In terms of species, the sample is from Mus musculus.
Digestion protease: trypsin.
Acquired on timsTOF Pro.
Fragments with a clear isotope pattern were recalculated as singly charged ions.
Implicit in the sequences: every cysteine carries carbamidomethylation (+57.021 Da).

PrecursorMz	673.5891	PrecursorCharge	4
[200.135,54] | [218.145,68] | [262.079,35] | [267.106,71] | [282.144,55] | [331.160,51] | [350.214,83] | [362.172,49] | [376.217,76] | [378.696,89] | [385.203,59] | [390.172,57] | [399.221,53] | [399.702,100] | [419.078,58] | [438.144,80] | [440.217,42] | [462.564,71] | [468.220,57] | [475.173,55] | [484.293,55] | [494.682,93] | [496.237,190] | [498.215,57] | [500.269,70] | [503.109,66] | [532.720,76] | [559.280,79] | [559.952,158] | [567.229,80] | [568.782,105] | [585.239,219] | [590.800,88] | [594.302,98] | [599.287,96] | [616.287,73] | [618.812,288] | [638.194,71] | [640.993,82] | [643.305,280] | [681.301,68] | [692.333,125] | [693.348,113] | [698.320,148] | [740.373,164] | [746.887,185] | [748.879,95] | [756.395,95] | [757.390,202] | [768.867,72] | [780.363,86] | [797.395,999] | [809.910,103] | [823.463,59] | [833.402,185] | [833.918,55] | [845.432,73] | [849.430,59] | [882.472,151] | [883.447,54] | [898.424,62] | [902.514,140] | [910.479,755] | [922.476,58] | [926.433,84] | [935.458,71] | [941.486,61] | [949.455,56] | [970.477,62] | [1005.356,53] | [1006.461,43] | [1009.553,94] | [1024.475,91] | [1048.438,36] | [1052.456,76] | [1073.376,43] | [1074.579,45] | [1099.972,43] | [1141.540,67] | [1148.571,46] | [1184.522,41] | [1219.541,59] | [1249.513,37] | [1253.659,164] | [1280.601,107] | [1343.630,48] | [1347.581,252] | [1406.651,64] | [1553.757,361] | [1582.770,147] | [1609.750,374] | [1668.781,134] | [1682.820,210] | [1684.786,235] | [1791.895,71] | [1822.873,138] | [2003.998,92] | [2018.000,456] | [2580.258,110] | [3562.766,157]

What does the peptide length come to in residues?
24 residues in total.

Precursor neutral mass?
The neutral mass is 2690.327 Da, from (m/z − 1.00728) × 4.

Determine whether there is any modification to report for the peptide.
Yes. Reportable: oxidation on M13.

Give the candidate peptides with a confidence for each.
VIHENFGIVEGLM[Oxidation]TTVHSYTATQK
Chance of being right: 0.99

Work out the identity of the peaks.
b7 797.40, b8 910.48, y14 1553.76, y11++ 618.81, y15 1682.82, y15-NH3++ 833.40, b6 740.37, y12++ 692.33, y6-H2O 693.35, y7++ 399.70, y13++ 748.88, b9 1009.55, b7-NH3 780.36, b3 350.21, y10-H2O++ 559.28, y3 376.22, y14-NH3++ 768.87, y8 935.46, int. GIVE 399.22, b6-NH3++ 362.17

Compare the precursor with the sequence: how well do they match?
With a calculated m/z of 673.5916, the error comes to -3.8 ppm.

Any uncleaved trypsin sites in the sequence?
Count: 0.

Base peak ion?
The m/z 797.395 peak is b7, meaning the first 7 residues (VIHENFG), charge 1+.